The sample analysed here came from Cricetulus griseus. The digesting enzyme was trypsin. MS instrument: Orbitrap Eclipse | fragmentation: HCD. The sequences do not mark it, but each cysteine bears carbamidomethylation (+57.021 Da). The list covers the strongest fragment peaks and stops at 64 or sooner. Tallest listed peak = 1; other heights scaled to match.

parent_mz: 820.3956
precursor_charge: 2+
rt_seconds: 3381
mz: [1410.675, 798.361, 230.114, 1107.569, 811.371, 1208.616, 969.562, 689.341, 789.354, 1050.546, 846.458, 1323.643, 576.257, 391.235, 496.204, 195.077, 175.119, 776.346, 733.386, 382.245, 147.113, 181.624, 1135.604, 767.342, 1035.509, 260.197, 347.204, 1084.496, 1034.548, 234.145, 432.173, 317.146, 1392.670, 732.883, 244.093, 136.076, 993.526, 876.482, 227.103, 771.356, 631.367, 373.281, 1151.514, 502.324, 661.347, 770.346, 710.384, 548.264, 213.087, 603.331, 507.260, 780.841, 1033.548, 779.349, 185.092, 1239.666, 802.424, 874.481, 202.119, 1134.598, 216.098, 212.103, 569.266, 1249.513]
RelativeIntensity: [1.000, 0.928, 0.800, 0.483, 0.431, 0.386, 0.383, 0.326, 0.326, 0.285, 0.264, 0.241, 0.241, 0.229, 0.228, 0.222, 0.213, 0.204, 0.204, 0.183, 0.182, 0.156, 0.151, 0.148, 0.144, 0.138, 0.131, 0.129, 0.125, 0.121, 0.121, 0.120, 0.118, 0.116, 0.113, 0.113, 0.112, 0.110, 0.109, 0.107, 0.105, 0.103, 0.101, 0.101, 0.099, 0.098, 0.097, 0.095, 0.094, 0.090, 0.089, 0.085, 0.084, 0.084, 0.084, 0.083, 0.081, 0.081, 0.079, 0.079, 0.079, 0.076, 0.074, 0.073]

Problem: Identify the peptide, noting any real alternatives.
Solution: TQSDTGGFSQEELLK [99%]

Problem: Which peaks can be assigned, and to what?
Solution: {"147.113": "y1", "202.119": "a2", "212.103": "b2-H2O", "213.087": "b2-NH3", "216.098": "int(TGG)", "230.114": "b2", "260.197": "y2", "317.146": "b3", "373.281": "y3", "432.173": "b4", "502.324": "y4", "631.367": "y5", "846.458": "y7", "993.526": "y8", "1050.546": "y9", "1107.569": "y10", "1208.616": "y11", "1323.643": "y12", "1392.670": "y13-H2O", "1410.675": "y13"}

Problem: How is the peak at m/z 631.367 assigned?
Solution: You are looking at y5 at m/z 631.367, which corresponds to the last 5 residues (EELLK), charge 1+.